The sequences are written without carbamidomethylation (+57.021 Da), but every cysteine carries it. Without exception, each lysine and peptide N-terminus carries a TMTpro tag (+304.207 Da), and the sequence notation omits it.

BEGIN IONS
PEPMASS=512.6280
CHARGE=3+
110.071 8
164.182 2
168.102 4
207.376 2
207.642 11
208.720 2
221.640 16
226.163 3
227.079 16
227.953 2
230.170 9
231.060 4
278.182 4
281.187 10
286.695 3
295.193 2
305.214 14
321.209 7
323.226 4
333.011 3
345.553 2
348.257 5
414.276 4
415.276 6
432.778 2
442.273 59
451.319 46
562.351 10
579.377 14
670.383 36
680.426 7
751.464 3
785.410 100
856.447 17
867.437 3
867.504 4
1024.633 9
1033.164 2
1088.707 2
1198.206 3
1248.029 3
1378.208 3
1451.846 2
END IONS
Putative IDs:
* HIDDATQK (prob. 99%)
PTMs: only the fixed ones; Precursor error: +1.4 ppm; Cleavages seen: 7 of 7; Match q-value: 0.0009; Order not shown by the fragments: none
Ion assignments:
451.319,y1
226.163,y1^2
579.377,y2
680.426,y3
751.464,y4
442.273,b1
221.640,b1^2
278.182,b2^2
670.383,b3
785.410,b4
856.447,b5
562.351,y2-17
414.276,a1
231.060,int DD
110.071,H immonium
305.214,whole tag

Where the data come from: Digestion was done with trypsin. Instrument: Orbitrap Exploris 480. Fragment m/z values are singly charged equivalents where a charge could be assigned, and as recorded otherwise.